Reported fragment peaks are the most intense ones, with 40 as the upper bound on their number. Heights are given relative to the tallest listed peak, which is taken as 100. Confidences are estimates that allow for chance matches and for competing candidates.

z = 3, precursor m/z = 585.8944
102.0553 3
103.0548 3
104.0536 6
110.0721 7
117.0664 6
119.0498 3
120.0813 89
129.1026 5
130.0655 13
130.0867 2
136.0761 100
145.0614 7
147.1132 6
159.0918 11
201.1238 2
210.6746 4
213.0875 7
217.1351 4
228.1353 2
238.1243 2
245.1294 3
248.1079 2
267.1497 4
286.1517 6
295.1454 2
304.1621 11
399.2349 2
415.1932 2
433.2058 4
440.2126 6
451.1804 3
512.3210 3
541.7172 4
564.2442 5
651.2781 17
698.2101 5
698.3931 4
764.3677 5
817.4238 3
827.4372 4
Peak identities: {"Imm-E": 102.0553, "Imm-M": 104.0536, "a2": 117.0664, "Imm-Y": 136.0761, "b2": 145.0614, "Imm-W": 159.0918, "int(LS)": 201.1238, "y2-18": 286.1517, "y2": 304.1621, "y3-18": 415.1932, "y3": 433.2058, "y4": 564.2442, "y5": 651.2781, "b6": 698.2101, "y6": 764.3677}
Rank 1: SGNDNWYMLSMEER with an aluminium ion in place of three protons (+23.958 Da) (unlocalised)
Chance of being right: 0.90
Competing matches: none
Protein: Coproheme decarboxylase (chdC, P39645)

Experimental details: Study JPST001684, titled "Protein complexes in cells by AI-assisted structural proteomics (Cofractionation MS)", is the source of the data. Source organism: Bacillus subtilis subsp. subtilis str. 168. Sample details: strain: 168. The protease here was trypsin. Tandem mass spectra were obtained on Q Exactive.